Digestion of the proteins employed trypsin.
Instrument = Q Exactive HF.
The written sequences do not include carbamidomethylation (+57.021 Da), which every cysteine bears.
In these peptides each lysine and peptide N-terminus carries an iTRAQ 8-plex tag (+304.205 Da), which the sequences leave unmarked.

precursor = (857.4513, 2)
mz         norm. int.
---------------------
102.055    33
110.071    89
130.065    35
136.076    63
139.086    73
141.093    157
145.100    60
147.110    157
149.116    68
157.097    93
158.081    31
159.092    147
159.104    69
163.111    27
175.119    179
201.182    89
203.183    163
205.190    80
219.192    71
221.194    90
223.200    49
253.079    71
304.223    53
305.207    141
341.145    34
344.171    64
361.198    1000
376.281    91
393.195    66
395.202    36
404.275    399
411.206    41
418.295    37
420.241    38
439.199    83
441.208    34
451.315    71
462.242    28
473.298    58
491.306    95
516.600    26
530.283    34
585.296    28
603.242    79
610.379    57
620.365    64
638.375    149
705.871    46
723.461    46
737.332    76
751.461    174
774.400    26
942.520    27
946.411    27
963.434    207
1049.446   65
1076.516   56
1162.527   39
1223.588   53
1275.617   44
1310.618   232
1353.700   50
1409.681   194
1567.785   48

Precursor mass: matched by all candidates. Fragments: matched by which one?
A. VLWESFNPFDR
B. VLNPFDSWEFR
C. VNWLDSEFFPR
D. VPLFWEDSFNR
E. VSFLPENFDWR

The answer is E.

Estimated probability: 99%
Explained peaks:
361.20 → y2
404.28 → b1
1310.62 → y10
963.43 → y7
175.12 → y1
751.46 → b4
638.38 → b3
159.09 → imm. W
491.31 → b2
376.28 → a1
603.24 → internal PENFD
737.33 → y5
344.17 → y2-NH3
620.37 → b3-H2O
473.30 → b2-H2O
610.38 → a3
1076.52 → y8
1223.59 → y9
1353.70 → b9
341.15 → internal PEN
102.06 → imm. E
946.41 → y7-NH3